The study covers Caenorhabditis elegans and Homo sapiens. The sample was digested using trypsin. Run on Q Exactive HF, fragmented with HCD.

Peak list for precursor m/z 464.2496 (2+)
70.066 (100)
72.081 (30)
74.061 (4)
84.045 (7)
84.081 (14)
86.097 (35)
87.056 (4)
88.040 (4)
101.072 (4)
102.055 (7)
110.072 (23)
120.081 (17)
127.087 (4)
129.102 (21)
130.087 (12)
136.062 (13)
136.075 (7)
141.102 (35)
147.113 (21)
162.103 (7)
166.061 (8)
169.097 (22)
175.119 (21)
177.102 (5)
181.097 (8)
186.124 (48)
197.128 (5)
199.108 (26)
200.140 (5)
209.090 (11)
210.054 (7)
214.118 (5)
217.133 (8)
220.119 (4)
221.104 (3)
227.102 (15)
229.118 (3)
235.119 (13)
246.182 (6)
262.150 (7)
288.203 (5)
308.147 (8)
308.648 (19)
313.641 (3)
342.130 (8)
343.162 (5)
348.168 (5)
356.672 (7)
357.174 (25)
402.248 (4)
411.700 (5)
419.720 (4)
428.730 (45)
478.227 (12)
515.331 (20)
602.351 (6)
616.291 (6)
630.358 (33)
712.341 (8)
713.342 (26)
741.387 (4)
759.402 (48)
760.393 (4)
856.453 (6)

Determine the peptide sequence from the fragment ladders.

Since the precursor at m/z 464.2496 has charge 2+, its neutral mass is 926.485 Da.

y ions in order from the C-terminus, measured from water plus a proton (19.018):
y1 175.119: +156.101 = R
y2 288.203: +113.084 = L/I
y3 402.248: +114.045 = N
y4 515.331: +113.083 = L/I
y5 630.358: +115.027 = D
y6 759.402: +129.044 = E
y7 856.453: +97.051 = P
From: last y ion; to: whole peptide (MH+); difference: 71.04 = A

The peptide comes out as APEDLNIR, calculated mass 926.482 Da. Caveat: nothing in these steps tells L from I.

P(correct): 99%
Peak identities: 70.066 imm. P, 84.045 imm. E-H2O, 86.097 imm. L/I, 87.056 imm. N, 88.040 imm. D, 102.055 imm. E, 141.102 a2, 169.097 b2, 175.119 y1, 199.108 PE-CO internal, 209.090 PE-H2O internal, 227.102 PE internal, 229.118 DL internal, 288.203 y2, 342.130 PED internal, 343.162 DLN internal, 402.248 y3, 428.730 y7^2+, 515.331 y4, 630.358 y5, 741.387 y6-H2O, 759.402 y6, 856.453 y7